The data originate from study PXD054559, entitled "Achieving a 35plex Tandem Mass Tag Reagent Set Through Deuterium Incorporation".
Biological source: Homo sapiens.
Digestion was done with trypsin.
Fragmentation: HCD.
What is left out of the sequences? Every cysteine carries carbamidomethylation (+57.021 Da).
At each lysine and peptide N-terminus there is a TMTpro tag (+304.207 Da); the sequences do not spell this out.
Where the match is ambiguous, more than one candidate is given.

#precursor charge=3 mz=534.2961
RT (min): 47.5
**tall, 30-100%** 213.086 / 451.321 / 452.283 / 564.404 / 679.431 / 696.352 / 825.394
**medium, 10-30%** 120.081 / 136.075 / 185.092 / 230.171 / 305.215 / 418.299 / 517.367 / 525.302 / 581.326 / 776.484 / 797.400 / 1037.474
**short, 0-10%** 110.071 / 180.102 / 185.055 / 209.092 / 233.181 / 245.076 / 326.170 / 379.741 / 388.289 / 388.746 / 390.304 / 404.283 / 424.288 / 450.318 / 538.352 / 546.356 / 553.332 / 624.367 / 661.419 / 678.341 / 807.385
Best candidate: FEDEPDLK (almost certain)
Modifications: only the fixed ones
Molecular formula: C60[13C]14H115N11[15N]4O23
Explained intensity: 83%
Bonds covered: 7 of 7
Protein's organism: Homo sapiens
Neutral mass: 1599.866 Da
Order taken from the database: none
Assigned peaks:
451.32,y1
564.40,y2
679.43,y3
776.48,y4
388.75,y4 2+
452.28,b1
581.33,b2
696.35,b3
825.39,b4
1037.47,b6
661.42,y3-H2O
379.74,y4-H2O 2+
678.34,b3-H2O
807.39,b4-H2O
424.29,a1
553.33,a2
797.40,a4
185.09,PD-CO internal
213.09,PD internal
245.08,ED internal
326.17,PDL internal
120.08,F immonium
305.22,whole tag